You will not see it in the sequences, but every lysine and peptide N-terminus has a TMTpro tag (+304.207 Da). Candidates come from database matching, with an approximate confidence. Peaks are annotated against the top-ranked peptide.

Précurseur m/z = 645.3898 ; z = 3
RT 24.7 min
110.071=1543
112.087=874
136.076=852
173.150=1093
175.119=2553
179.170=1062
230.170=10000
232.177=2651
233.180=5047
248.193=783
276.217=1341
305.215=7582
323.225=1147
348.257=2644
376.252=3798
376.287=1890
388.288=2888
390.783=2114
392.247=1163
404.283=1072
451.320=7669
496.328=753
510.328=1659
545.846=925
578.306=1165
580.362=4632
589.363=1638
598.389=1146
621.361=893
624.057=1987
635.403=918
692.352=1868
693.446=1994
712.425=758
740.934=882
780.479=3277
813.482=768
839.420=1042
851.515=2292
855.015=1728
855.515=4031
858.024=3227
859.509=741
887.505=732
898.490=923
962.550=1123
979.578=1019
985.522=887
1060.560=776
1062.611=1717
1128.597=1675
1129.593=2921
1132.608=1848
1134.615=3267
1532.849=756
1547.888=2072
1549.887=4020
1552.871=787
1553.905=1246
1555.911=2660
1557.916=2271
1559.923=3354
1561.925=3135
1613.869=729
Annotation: [(451.320, "y_1"), (305.215, "whole tag"), (580.362, "y_2"), (376.252, "b_1"), (780.479, "y_4"), (348.257, "a_1"), (851.515, "y_5"), (693.446, "y_3"), (624.057, "parent-CH4SO+++"), (1062.611, "y_7-CH4SO"), (962.550, "y_6-NH3"), (979.578, "y_6"), (621.361, "b_6++")]
Ranked matches:
1) AKM(ox)QASIEK | 99%
Modifications: oxidation on M3; Formula: C66[13C]21H151N15[15N]6O24S; Monoisotopic mass: 1933.1488 Da; Bond coverage: 7 of 8; From protein: Nucleophosmin (NPM1, P06748); Location: 249-257; Neutral mass: 1933.148 Da

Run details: Species of origin: Homo sapiens. Sample details: strain: LNCaP; material: nuclear lysate. Protein digestion was performed with trypsin. Instrument: Orbitrap Exploris 480 (fragmentation by HCD).